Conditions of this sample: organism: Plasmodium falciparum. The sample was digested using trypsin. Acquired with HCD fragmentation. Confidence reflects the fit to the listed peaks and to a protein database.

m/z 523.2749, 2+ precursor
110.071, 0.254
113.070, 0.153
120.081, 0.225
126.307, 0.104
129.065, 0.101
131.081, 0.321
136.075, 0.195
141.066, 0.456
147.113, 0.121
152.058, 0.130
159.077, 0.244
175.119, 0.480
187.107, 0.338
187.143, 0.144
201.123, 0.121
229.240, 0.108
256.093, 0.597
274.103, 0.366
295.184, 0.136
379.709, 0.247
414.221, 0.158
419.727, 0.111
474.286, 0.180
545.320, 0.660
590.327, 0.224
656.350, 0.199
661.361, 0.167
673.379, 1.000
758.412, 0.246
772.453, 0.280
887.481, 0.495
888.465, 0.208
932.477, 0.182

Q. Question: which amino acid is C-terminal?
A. That is arginine (R).

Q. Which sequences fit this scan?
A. GTDVQAWIR
Match confidence: almost certain
Next best: -

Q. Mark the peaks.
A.
131.081,a_2
141.066,b_2-18
159.077,b_2
175.119,y_1
256.093,b_3-18
274.103,b_3
474.286,y_3
545.320,y_4
656.350,y_5-17
673.379,y_5
772.453,y_6
887.481,y_7

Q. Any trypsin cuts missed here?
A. None were missed.